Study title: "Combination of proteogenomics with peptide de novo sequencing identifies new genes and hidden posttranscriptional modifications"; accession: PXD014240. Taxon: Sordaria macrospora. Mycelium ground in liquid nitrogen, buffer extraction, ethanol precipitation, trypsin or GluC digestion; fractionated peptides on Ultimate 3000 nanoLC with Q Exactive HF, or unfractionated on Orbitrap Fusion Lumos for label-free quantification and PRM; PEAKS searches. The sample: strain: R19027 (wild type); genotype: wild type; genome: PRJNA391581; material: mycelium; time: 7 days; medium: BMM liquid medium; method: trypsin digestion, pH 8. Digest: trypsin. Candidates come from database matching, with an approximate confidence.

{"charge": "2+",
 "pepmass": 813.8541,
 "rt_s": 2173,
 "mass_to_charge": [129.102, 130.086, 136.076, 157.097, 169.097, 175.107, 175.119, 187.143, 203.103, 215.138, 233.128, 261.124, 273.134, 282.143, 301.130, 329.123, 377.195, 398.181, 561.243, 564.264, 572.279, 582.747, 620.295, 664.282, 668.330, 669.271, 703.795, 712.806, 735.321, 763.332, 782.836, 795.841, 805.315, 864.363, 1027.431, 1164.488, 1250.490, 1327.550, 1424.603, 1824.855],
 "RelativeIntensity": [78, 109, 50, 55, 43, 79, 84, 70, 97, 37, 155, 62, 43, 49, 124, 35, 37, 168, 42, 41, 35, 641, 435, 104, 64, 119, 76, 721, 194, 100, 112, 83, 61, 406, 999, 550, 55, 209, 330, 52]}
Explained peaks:
ion	m/z
y1 +R	175.119
y3 +MA	377.195
y5 +GW	620.295
y6 +D	735.321
y7 +E	864.363
y8 +Y	1027.431
y9 +H	1164.488
y9++	582.747
y10 +Y	1327.550
y10++	664.282
y11 +P	1424.603
y11++	712.806
b2 +TT	203.103
b6	763.332
y11-H2O++	703.795
b3-H2O	282.143
a2	175.107
int PY-CO	233.128
int PY	261.124
int YH-CO	273.134
int YH	301.130
int PYH	398.181
int PYHY	561.243
int PYHYED	805.315
immonium Y	136.076
Shortlist:
1. TTPYHYEDGWMAR	near certain
Mods: none
Mass error: +0.2 ppm
Matched intensity: 85%
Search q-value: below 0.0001
Protein's organism: Sordaria macrospora
Stretches of unproven order: G9-W10, M11-A12